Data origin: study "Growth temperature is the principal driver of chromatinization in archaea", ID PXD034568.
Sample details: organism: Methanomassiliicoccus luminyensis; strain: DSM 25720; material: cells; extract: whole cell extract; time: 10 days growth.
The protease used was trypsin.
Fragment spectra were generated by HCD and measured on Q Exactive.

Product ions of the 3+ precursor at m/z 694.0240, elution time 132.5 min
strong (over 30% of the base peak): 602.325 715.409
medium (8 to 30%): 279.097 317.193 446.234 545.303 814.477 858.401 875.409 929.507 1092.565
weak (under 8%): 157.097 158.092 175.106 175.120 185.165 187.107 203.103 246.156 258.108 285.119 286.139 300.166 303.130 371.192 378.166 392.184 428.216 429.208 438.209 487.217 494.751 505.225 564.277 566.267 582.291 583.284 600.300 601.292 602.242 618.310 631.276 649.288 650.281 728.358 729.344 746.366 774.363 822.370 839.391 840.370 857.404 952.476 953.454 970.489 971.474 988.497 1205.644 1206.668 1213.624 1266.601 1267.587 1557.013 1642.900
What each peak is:
- 175.120: y1 +R
- 246.156: y2 +A
- 317.193: y3 +A
- 446.234: y4 +E
- 545.303: y5 +V
- 602.325: y6 +G
- 715.409: y7 +L
- 814.477: y8 +V
- 929.507: y9 +D
- 1092.565: y10 +Y
- 1205.644: y11 +I
- 203.103: b2 +TT
- 505.225: b5 +TNS
- 618.310: b6 +I
- 746.366: b7 +Q
- 875.409: b8 +E
- 988.497: b9 +I
- 158.092: y1-17
- 300.166: y3-17
- 429.208: y4-17
- 286.139: b3-18
- 487.217: b5-18
- 600.300: b6-18
- 728.358: b7-18
- 729.344: b7-17
- 857.404: b8-18
- 970.489: b9-18
- 971.474: b9-17
- 175.106: a2
- 157.097: internal GV
- 258.108: internal QE
- 279.097: internal YD
- 285.119: internal TNS-18
- 303.130: internal TNS
- 371.192: internal IQE
- 378.166: internal YDV
- 392.184: internal IYD
First choice: TTTNSIQEIYDVLGVEAAR
Confidence: 99%
Could also be: n/a
Modifications: none
Elemental formula: C89H146N24O33
Precursor error: +0.8 ppm
Bond coverage: 15 of 18
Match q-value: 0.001
Precursor neutral mass: 2079.050 Da
Stretches of unproven order: T3-S5